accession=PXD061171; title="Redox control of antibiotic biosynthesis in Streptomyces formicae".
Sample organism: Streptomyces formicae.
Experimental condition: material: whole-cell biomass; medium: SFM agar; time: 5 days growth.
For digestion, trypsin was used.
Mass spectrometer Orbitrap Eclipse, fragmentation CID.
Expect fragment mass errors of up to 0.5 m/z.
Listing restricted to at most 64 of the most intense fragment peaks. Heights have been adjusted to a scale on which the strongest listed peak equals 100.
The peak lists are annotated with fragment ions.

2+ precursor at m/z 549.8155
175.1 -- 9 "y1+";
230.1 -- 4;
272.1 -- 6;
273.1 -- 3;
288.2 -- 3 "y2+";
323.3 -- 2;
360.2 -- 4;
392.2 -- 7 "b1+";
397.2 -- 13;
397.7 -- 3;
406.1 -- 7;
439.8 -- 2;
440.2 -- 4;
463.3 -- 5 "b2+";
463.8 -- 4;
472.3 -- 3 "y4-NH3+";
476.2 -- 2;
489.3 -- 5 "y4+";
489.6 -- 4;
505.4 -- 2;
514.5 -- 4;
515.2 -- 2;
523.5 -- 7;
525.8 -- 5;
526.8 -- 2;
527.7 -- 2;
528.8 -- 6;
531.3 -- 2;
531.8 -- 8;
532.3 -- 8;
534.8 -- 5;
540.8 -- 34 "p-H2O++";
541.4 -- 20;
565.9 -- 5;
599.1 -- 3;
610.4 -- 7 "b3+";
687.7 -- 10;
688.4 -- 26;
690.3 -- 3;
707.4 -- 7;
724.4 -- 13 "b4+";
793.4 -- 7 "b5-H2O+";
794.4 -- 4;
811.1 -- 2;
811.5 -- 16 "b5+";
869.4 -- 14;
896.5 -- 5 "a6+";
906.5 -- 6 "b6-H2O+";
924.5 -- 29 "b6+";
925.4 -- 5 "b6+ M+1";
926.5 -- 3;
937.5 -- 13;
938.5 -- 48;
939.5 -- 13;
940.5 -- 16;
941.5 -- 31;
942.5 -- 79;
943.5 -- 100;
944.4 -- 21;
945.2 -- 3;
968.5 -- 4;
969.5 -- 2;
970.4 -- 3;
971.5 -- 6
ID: [TMTpro]-SAFNSLR
Est. probability: 0.99
Other possibilities: nothing close
Modified residues: a TMTpro tag on the N-terminus
Elemental formula: C42[13C]7H80N12[15N]2O14
Calculated monoisotopic mass: 1097.6154 Da
Precursor mass error: +1.0 ppm
Explained intensity: 22%
Cleavages seen: 6 of 6
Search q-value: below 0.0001
Protein: Dimethylglycine oxidase (KY5_1140, A0A291Q3R3)
Position in protein: 678-684
Observed mass: 1097.616 Da
Order taken from the database: none